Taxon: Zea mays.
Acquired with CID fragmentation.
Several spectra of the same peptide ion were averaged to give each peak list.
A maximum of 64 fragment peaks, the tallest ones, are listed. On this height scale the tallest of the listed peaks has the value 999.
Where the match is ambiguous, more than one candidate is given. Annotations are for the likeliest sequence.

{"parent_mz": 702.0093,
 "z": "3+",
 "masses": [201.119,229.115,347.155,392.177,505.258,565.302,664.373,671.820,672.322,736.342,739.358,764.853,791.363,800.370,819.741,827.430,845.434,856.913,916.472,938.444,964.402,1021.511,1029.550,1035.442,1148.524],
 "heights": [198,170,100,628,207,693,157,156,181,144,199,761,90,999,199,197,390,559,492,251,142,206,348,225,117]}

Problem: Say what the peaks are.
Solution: y_5 at 565.302; y_6 at 664.373; y_7 at 827.430; y_9 at 1021.511; y_12 2+ at 671.820; y_13 2+ at 736.342; y_14 2+ at 764.853; y_15 2+ at 800.370; y_16 2+ at 856.913; y_17 2+ at 938.444; b_2 at 229.115; b_3 at 392.177; b_4 at 505.258; y_15-H2O 2+ at 791.363; a_2 at 201.119; y_12 2+ 13C at 672.322

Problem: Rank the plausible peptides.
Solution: DLYLAGESYAGHYVPQLAH, very strong

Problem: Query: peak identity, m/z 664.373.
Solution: The peak at m/z 664.373 comes from y_6, that is, the last 6 residues (VPQLAH), charge 1+.

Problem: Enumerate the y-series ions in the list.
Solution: y5, y6, y7, y9, y12, y13, y14, y15, y16 and y17.

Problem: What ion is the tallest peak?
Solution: m/z 800.370 = y_15 2+; the last 15 residues (AGESYAGHYVPQLAH), charge 2+.

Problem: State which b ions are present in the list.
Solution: b2, b3 and b4.